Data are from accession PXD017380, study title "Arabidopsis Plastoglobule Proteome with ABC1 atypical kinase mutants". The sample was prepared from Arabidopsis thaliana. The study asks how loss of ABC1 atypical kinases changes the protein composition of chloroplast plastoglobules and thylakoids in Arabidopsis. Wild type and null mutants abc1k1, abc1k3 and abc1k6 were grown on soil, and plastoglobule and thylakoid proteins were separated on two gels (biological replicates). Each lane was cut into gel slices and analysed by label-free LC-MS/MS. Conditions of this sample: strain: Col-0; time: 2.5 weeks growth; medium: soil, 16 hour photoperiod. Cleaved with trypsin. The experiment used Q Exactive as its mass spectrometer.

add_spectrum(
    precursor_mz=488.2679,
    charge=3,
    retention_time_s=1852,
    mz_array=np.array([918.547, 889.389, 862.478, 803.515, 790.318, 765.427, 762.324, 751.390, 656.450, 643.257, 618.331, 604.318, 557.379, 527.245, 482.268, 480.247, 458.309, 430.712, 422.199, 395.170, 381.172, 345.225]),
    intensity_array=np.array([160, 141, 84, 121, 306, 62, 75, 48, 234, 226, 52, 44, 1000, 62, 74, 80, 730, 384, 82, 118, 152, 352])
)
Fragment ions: y3 +VAR (345.23), y4 +L (458.31), y5 +V (557.38), y6 +V (656.45), y7 +F (803.52), y8 +D (918.55), b5-H2O (527.25), b6-NH3 (643.26), b7-NH3 (790.32), b7-H2O++ (395.17), b8-NH3 (889.39), precursor-H2O+++ (482.27)
Peptide call: QC(cam)AGKDFVVLVAR (very strong, 99%)
Mods: carbamidomethylation on C2
Chemical formula: C64H107N19O18S
Monoisotopic mass: 1461.7762 Da
Precursor error: +3.9 ppm
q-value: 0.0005
Measured neutral mass: 1461.782 Da
Residues the ladder does not order: Q1-K5, V11-R13